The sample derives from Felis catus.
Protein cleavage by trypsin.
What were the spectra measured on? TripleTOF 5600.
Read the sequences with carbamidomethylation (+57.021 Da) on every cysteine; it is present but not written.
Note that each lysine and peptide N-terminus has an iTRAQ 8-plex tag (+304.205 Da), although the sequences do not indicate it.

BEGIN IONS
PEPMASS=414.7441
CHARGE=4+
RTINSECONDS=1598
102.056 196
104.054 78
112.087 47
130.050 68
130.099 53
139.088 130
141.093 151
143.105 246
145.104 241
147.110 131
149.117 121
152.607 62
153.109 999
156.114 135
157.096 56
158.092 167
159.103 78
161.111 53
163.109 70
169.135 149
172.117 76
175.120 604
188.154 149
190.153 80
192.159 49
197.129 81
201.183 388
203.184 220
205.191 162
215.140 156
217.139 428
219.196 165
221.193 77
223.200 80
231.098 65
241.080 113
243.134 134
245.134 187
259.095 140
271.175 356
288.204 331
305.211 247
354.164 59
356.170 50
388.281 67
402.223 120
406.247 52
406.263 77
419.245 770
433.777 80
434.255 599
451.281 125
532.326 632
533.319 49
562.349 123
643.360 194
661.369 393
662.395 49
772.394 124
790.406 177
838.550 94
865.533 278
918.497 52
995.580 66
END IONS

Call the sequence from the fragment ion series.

The 4+ precursor ion, m/z 414.7441, has neutral mass 1654.947 Da.

y series from the C-terminal end, starting value H2O + H+ (19.018):
y1 175.120: +156.102 = R
y2 288.204: +113.084 = L/I
y3 419.245: +131.041 = M
y4 532.326: +113.081 = L/I
y5 661.369: +129.043 = E
y6 790.406: +129.037 = E
From the last y ion to the intact peptide (MH+): 865.55 = perhaps E + K(+304.21), after taking off the terminal +304.21 (order unknown)

The b ladder begins at 1.007 (a proton) and is read from the N-terminus:
b1 434.255: +433.248 = E with the terminal +304.21
b3 995.580: +561.325 = perhaps E + K(+304.21) (order unknown)

Joining the ladders at b 434.255 and y 790.406: 432.30 = K(+304.21)

Record: peptide EKEELMLR, matched; mass 1654.954 Da, calculated. Caveat: nothing in these steps tells L from I.

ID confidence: 99%
Fragment matches: y3 419.245, y4 532.326, y1 175.120, b1 434.255, int. LM-CO 217.139, y5 661.369, y2-NH3 271.175, y2 288.204, intact tag 305.211, E immonium 102.056, y5-H2O 643.360, int. LM 245.134, y6 790.406, y1-NH3 158.092, int. EL-CO 215.140, int. EL 243.134, y6-H2O 772.394, int. KE 562.349, y3-NH3 402.223, a2 838.550, b2++ 433.777, M immonium 104.054, a1 406.263, b3 995.580, R-NH3 immonium 112.087